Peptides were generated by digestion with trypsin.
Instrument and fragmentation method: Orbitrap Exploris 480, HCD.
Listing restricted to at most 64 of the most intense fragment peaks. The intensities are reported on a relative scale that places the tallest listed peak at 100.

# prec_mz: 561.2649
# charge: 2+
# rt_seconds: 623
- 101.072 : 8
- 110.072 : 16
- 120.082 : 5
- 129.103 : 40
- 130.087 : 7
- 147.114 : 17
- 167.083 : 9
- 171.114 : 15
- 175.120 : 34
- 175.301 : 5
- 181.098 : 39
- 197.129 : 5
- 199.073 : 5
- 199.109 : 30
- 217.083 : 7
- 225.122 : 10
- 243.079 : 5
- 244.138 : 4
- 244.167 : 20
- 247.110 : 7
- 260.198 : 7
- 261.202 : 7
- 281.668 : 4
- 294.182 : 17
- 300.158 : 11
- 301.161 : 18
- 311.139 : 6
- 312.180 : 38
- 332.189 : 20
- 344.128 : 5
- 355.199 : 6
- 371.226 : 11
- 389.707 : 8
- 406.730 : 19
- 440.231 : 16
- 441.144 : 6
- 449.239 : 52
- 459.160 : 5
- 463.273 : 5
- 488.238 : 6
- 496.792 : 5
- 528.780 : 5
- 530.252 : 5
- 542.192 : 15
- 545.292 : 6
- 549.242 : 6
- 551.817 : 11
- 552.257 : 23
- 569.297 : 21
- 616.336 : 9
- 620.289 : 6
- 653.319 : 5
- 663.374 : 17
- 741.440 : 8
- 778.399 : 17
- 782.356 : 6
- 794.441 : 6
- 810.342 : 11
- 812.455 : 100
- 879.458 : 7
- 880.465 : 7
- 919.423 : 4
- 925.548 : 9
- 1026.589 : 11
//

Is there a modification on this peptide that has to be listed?
Yes. What should be reported: cyclisation to pyroglutamate on the N-terminus.

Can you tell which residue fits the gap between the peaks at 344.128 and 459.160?
Spacing 115.032 -> aspartate (D), residue mass 115.027.

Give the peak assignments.
175.120 is y1, 312.180 is y2, 449.239 is y3, 281.668 is y4 2+, 663.374 is y5, 332.189 is y5 2+, 778.399 is y6, 389.707 is y6 2+, 879.458 is y7, 440.231 is y7 2+, 243.079 is b2, 344.128 is b3, 459.160 is b4, 810.342 is b7, 545.292 is y4-NH3, 441.144 is b4-H2O, 542.192 is b5-H2O, 782.356 is a7, 552.257 is precursor-H2O 2+, 101.072 is imm. Q, 110.072 is imm. H, 880.465 is y7 isotope

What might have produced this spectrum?
[Gln->pyro-Glu]-QMTDTLHHR (very strong)

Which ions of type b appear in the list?
b2, b3, b4 and b7.

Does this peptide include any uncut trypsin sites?
No, none.

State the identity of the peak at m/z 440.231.
That peak, m/z 440.231, is y7 2+: the last 7 residues (TDTLHHR), charge 2+.